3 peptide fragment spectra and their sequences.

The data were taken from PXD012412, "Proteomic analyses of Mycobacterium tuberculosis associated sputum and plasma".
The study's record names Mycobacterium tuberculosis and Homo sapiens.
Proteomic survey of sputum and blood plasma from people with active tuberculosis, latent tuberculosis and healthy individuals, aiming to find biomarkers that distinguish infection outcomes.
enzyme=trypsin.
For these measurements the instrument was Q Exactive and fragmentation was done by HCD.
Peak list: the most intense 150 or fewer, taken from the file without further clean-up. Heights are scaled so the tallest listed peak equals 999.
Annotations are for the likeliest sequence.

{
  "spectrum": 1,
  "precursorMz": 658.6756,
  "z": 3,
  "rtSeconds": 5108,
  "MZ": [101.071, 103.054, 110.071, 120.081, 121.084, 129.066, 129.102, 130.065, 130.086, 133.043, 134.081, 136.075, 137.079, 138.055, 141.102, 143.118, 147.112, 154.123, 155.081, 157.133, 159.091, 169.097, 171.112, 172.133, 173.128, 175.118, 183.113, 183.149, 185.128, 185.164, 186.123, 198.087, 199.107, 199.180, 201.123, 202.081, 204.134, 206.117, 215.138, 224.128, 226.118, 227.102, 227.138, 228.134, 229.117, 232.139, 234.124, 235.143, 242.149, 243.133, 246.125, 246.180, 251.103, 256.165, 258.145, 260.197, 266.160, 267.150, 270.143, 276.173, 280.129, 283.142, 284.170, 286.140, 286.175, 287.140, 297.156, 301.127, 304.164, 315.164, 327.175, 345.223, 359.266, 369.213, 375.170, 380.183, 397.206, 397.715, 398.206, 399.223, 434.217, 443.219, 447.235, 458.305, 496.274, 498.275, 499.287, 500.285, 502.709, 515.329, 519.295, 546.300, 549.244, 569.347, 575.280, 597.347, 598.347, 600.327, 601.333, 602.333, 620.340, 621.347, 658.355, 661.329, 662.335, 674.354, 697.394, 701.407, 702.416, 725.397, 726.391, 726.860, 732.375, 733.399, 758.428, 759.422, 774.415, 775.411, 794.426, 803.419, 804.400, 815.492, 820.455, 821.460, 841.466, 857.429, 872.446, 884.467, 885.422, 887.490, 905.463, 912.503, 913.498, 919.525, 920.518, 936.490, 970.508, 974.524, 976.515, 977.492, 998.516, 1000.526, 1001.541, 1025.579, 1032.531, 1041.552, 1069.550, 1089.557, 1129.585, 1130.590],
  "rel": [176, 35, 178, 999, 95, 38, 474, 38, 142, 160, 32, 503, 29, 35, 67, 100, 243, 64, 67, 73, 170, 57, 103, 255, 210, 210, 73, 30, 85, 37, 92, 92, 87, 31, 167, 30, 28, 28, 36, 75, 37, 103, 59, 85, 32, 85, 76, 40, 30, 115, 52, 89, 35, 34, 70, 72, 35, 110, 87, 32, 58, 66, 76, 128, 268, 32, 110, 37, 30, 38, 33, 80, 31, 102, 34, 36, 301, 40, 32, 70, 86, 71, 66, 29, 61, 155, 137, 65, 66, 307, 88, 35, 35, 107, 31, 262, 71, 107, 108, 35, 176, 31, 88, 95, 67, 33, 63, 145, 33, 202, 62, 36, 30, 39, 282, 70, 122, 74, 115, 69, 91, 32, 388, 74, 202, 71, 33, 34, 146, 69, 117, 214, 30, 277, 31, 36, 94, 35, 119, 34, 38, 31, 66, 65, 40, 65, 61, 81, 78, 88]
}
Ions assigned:
mz,ion
515.329,y5
758.428,y7
597.347,b6
912.503,y9-CH4SO
175.118,y1
725.397,b7
841.466,y8-CH4SO
101.071,Q immonium
159.091,W immonium
133.043,C(cam) immonium
498.275,b5
701.407,y6
905.463,y8
569.347,a6
434.217,b8-H2O++
232.139,y2
345.223,y3
443.219,b8++
598.347,b6 M+1
1041.552,a10
1025.579,y10-CH4SO
1069.550,b10
998.516,b9
702.416,y6 M+1
913.498,y9-CH4SO M+1
458.305,y4
Top hit: RLGNGVQC(+57.02)LAM(+15.99)GWGLLGR
How sure: 99%
Mass error: -1.9 ppm
Bond coverage: 13 of 17
Residues the ladder does not order: R1-G5

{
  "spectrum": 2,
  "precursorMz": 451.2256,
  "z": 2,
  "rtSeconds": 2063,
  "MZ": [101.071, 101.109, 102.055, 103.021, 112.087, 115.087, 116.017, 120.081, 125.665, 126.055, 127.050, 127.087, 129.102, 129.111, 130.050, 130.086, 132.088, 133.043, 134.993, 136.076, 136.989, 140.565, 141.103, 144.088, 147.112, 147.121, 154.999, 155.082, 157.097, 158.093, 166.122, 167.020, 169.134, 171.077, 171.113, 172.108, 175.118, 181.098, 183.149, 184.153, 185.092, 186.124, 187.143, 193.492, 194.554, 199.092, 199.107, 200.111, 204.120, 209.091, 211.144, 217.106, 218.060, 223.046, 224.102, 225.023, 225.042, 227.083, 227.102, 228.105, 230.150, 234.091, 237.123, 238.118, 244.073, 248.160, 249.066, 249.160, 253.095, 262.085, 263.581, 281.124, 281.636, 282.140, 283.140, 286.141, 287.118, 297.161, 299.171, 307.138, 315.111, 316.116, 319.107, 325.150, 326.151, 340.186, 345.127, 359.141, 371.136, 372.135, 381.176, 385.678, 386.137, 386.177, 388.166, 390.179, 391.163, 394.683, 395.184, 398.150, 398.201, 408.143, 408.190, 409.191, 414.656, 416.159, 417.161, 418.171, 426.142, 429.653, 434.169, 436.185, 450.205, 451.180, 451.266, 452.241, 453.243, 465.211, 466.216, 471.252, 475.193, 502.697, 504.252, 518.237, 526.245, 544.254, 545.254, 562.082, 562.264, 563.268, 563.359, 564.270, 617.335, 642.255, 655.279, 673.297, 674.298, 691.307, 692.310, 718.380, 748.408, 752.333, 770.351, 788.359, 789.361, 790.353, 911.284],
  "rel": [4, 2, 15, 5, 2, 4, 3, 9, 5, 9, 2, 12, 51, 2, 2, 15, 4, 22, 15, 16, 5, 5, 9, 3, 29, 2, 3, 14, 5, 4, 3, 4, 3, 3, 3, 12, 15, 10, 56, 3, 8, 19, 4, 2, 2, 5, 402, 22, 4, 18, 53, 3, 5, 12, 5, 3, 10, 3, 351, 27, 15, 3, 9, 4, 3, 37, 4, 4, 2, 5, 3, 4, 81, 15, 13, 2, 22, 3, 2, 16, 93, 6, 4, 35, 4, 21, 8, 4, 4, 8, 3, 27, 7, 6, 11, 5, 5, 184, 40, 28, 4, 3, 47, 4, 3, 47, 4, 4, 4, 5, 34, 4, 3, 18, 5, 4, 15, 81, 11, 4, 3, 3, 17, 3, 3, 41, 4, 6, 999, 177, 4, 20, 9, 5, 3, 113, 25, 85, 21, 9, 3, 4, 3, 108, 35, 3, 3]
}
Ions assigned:
mz,ion
562.264,y5
199.107,int. PE-CO
227.102,int. PE
394.683,y7++
563.268,y5 M+1
673.297,y6-H2O
788.359,y7
315.111,int. PGC(+57.02)
691.307,y6
281.636,y5++
465.211,y4
183.149,a2
211.144,b2
129.102,y1-H2O
416.159,int. PGC(+57.02)T
408.190,y3
544.254,y5-H2O
395.184,y7++ M+1
248.160,y2
789.361,y7 M+1
147.112,y1
385.678,y7-H2O++
228.105,int. PE M+1
674.298,y6-H2O M+1
200.111,int. PE-CO M+1
133.043,C(cam) immonium
692.310,y6 M+1
340.186,b3
564.270,y5 M+2
209.091,int. PE-H2O
130.086,y1-NH3
230.150,y2-H2O
282.140,y5++ M+1
102.055,E immonium
155.082,int. PG
127.087,int. PG-CO
466.216,y4 M+1
316.116,int. PGC(+57.02) M+1
386.177,y7-H2O++ M+1
262.085,int. C(+57.02)T
642.255,int. PEPGC(+57.02)T
390.179,y3-H2O
224.102,y4-H2O++
391.163,y3-NH3
218.060,int. GC(+57.02)
417.161,int. PGC(+57.02)T M+1
409.191,y3 M+1
319.107,int. GC(+57.02)T
545.254,y5-H2O M+1
244.073,int. C(+57.02)T-H2O
381.176,int. PEPG
184.153,a2 M+1
770.351,y7-H2O
234.091,int. C(+57.02)T-CO
101.109,K immonium
Top hit: IPEPGC(+57.02)TK
How sure: 99%
Mass error: -0.9 ppm
Bond coverage: 7 of 7
Residues the ladder does not order: none

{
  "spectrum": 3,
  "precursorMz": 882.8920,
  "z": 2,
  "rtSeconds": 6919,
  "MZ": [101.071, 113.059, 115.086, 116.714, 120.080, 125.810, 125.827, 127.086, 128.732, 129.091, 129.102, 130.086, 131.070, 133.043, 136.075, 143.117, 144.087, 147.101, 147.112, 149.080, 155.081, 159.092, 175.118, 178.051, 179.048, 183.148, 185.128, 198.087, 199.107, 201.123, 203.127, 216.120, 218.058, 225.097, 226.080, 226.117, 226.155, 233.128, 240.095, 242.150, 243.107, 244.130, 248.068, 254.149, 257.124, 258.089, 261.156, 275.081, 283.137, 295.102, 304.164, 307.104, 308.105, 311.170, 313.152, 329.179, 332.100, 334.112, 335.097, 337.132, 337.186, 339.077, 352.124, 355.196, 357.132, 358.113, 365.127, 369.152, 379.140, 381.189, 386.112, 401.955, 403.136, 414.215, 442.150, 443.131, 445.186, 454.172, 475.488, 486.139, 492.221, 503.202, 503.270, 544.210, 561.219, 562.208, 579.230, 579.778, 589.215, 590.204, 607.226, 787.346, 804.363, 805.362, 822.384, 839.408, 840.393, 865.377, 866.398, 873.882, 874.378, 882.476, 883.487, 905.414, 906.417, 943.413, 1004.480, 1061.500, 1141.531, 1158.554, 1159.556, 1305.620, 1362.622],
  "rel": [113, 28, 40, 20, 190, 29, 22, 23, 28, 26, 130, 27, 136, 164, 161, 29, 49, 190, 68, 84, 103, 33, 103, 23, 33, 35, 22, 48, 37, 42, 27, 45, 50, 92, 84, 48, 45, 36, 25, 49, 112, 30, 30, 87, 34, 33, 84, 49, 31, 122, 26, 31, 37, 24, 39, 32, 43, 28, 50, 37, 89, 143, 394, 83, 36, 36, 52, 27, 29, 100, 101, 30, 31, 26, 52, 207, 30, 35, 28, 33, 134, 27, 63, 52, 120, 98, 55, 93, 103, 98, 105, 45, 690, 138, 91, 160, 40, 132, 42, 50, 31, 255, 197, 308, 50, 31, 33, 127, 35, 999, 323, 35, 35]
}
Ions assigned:
mz,ion
1158.554,y11
804.363,y7
1159.556,y11 M+1
905.414,y8
443.131,b4-NH3
120.080,F immonium
133.043,C(cam) immonium
805.362,y7 M+1
492.221,y4
129.102,y1-H2O
1061.500,y10
101.071,a1
243.107,b2
607.226,b5
589.215,b5-H2O
155.081,int. PG
386.112,b3-NH3
590.204,b5-NH3
579.778,y11++
225.097,b2-H2O
254.149,int. PGV
261.156,y2
226.080,b2-NH3
355.196,int. PGVT
147.112,y1
579.230,a5
365.127,int. C(+57.02)GF
442.150,b4-H2O
873.882,p-H2O++
218.058,int. C(+57.02)G
906.417,y8 M+1
275.081,int. NC(+57.02)
787.346,y7-NH3
332.100,int. NC(+57.02)G
201.123,int. VT
313.152,int. PSQ
199.107,int. TP
1141.531,y11-NH3
1305.620,y12
1362.622,y13
1004.480,y9
943.413,b9-H2O
874.378,p-H2O++ M+1
403.136,b3
244.130,y2-NH3
130.086,y1-NH3
127.086,int. PG-CO
Top hit: QNC(+57.02)GFPGVTPSQC(+57.02)ANK
How sure: 99%
Mass error: -1.4 ppm
Bond coverage: 11 of 15
Residues the ladder does not order: Q1-N2, P10-Q12, C13-A14